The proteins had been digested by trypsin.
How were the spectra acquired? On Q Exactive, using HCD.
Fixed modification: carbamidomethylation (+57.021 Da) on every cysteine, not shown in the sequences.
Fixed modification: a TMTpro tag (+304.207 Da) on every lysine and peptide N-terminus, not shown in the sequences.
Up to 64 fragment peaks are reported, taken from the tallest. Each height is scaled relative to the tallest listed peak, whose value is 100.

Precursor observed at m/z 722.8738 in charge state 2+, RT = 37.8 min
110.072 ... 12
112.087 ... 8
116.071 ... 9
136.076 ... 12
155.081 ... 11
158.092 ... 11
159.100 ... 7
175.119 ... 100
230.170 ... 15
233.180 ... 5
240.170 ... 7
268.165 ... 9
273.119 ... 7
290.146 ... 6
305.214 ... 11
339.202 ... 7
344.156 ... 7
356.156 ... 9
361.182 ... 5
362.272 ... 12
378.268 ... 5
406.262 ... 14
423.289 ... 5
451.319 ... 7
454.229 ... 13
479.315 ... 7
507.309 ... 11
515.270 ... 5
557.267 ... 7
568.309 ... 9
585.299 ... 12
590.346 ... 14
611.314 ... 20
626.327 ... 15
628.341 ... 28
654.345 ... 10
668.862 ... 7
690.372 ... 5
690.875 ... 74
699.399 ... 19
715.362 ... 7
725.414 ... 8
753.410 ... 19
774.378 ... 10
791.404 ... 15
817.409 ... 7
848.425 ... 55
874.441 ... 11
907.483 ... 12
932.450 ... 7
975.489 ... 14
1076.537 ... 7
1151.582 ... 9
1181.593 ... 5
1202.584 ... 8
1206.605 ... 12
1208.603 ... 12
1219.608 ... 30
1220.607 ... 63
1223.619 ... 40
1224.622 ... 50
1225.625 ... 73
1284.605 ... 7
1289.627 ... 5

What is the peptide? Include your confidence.
TTM[+15.9949]YPGIADR
Confidence: 0.99
Competing matches: none

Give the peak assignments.
175.119 y1; 290.146 y2; 361.182 y3; 628.341 y6; 791.404 y7; 406.262 b1; 507.309 b2; 654.345 b3; 817.409 b4; 158.092 y1-NH3; 273.119 y2-NH3; 344.156 y3-NH3; 611.314 y6-NH3; 774.378 y7-NH3; 874.441 y8-CH4SO; 975.489 y9-CH4SO; 590.346 b3-CH4SO; 753.410 b4-CH4SO; 907.483 b6-CH4SO; 378.268 a1; 479.315 a2; 690.875 parent-CH4SO++; 268.165 int(PGI); 339.202 int(PGIA); 454.229 int(PGIAD); 112.087 R-NH3 immonium; 136.076 Y immonium; 305.214 cleaved tag

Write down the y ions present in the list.
y1, y2, y3, y6 and y7.

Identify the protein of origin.
Actin, cytoplasmic 2 (ACTG1, P63261), residues 303 to 312; the same sequence is also encoded elsewhere (other genes: 5).

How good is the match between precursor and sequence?
The m/z calculates to 722.8749, so the error is -1.5 ppm.